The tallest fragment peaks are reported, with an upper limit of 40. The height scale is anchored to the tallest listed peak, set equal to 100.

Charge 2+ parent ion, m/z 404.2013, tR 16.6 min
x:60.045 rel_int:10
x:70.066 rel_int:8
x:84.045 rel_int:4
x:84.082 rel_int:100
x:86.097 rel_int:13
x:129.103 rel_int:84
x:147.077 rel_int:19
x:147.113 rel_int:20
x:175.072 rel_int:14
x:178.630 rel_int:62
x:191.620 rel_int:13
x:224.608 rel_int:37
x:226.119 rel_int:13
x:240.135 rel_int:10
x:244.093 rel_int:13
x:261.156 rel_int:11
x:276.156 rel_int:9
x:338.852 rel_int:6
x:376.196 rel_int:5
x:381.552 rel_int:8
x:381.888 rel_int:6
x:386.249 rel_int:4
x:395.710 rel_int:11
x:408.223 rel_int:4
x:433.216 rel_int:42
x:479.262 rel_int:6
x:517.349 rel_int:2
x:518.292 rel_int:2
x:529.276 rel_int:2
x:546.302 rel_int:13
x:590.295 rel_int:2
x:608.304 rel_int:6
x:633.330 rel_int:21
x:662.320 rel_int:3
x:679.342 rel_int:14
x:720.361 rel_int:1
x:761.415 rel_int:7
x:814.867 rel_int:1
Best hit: SSSLGSNR - very strong, 99%
Modified residues: none | Molecular formula: C30H54N12O14 | Explained intensity: 25% | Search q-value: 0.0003 | Protein match: Zinc finger CCCH domain-containing protein 13 (Zc3h13, E9Q784) | Species: Mus musculus | Neutral mass: 806.388 Da | Stretches of unproven order: S6-R8
Fragment annotation:
y3: 376.20
y4: 433.22
y5: 546.30
y6: 633.33
y7: 720.36
b2: 175.07
y5-NH3: 529.28
b3-H2O: 244.09
a1: 60.05
a2: 147.08
immonium L/I: 86.10

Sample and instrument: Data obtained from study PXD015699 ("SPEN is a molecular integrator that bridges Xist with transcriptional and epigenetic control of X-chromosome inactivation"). Species sampled: Mus musculus. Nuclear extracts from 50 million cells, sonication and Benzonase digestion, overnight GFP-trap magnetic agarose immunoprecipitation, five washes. The sample: material: nuclear extract; extract: GFP-trap immunoprecipitate. The digesting enzyme was trypsin. Fragment spectra were generated by HCD and measured on Q Exactive HF-X.